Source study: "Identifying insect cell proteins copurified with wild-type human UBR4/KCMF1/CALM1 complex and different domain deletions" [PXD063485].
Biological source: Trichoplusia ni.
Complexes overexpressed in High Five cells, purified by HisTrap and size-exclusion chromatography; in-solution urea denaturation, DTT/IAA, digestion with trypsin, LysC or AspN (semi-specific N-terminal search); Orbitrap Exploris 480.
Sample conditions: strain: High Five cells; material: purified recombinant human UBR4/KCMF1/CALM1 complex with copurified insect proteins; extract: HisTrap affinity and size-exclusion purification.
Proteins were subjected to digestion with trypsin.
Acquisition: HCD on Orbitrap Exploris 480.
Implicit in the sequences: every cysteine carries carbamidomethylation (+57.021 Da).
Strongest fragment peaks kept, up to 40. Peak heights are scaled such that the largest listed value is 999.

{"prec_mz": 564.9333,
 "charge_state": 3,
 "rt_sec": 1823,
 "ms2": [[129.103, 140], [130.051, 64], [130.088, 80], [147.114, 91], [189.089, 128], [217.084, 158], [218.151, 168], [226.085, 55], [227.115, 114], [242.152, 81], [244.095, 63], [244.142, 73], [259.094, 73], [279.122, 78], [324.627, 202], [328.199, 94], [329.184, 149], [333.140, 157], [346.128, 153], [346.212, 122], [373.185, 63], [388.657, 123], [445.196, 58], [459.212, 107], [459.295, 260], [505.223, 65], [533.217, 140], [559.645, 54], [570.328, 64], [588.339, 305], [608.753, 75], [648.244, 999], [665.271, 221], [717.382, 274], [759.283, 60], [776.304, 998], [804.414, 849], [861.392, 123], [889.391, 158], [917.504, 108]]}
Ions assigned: y1 = 147.114, y2 = 218.151, y3 = 346.212, y4 = 459.295, y5 = 588.339, y6 = 717.382, y7 = 804.414, y8 = 917.504, b2 = 244.142, b3 = 373.185, b4 = 533.217, b5 = 648.244, b5^2 = 324.627, b6 = 776.304, b6^2 = 388.657, b7 = 889.391, b7^2 = 445.196, y1-H2O = 129.103, y1-NH3 = 130.088, y3-H2O = 328.199, y3-NH3 = 329.184, y5-H2O = 570.328, b2-NH3 = 227.115, b6-NH3 = 759.283, b10-H2O^2 = 608.753, a4 = 505.223, a7 = 861.392, internal SE-CO = 189.089, internal SE = 217.084, internal QL = 242.152, internal DQ = 244.095, internal EE = 259.094, internal SEE = 346.128, internal LSEE = 459.212
Top candidate: SRECDQLSEELQAK, 0.99
Chemical formula: C67H113N21O28S
Theoretical neutral mass: 1691.7785 Da
Backbone bonds with an ion: 12 of 13
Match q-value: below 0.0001
Protein match: Kinesin-like protein (LOC113504608, A0A7E5WR31)
Position in protein: 517-530
Residues whose order the peaks leave open: S1-R2